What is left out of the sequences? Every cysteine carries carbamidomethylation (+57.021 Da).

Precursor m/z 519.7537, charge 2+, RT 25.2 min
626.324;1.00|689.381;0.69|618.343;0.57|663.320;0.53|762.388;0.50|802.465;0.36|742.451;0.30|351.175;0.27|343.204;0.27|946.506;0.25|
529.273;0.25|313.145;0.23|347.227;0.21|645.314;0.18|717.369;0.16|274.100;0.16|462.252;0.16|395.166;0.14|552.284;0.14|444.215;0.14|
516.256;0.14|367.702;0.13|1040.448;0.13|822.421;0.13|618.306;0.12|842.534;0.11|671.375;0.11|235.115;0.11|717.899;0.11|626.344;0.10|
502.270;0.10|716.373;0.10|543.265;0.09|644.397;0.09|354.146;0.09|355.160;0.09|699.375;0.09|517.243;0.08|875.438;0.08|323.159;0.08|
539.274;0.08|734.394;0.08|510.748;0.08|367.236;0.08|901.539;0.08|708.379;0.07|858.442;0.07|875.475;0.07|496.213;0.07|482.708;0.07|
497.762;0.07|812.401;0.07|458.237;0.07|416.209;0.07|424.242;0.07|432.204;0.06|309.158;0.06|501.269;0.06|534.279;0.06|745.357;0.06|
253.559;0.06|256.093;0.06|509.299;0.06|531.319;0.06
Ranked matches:
  EPWPADPAR, probability 0.99
PTMs: none
Calculated mass: 1037.4930 Da
Precursor mass error: -0.2 ppm
Matched intensity: 18%
Cleavages seen: 5 of 8
Taxon: Caulobacter vibrioides
Neutral mass: 1037.493 Da
Peak identities:
626.324;1.00 = y6|689.381;0.69 = ?|618.343;0.57 = ?|663.320;0.53 = ?|762.388;0.50 = ?|802.465;0.36 = ?|742.451;0.30 = ?|351.175;0.27 = ?|343.204;0.27 = y3|946.506;0.25 = ?|
529.273;0.25 = y5|313.145;0.23 = ?|347.227;0.21 = ?|645.314;0.18 = ?|717.369;0.16 = ?|274.100;0.16 = ?|462.252;0.16 = ?|395.166;0.14 = b3-18|552.284;0.14 = ?|444.215;0.14 = ?|
516.256;0.14 = ?|367.702;0.13 = ?|1040.448;0.13 = ?|822.421;0.13 = ?|618.306;0.12 = ?|842.534;0.11 = ?|671.375;0.11 = ?|235.115;0.11 = ?|717.899;0.11 = ?|626.344;0.10 = ?|
502.270;0.10 = ?|716.373;0.10 = ?|543.265;0.09 = ?|644.397;0.09 = ?|354.146;0.09 = ?|355.160;0.09 = ?|699.375;0.09 = ?|517.243;0.08 = ?|875.438;0.08 = ?|323.159;0.08 = ?|
539.274;0.08 = ?|734.394;0.08 = ?|510.748;0.08 = precursor-18^2+|367.236;0.08 = ?|901.539;0.08 = ?|708.379;0.07 = ?|858.442;0.07 = ?|875.475;0.07 = ?|496.213;0.07 = ?|482.708;0.07 = ?|
497.762;0.07 = ?|812.401;0.07 = y7|458.237;0.07 = y4|416.209;0.07 = ?|424.242;0.07 = ?|432.204;0.06 = ?|309.158;0.06 = ?|501.269;0.06 = ?|534.279;0.06 = ?|745.357;0.06 = ?|
253.559;0.06 = ?|256.093;0.06 = ?|509.299;0.06 = ?|531.319;0.06 = ?

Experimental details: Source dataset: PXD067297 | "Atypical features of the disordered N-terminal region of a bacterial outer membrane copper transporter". Sampled organism(s): Caulobacter vibrioides NA1000. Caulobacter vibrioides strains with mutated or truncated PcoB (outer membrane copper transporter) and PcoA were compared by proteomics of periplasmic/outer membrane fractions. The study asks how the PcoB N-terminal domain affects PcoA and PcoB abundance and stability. Sample details: strain: NA1000; medium: PYE. Digested with trypsin. Instrument: timsTOF Pro.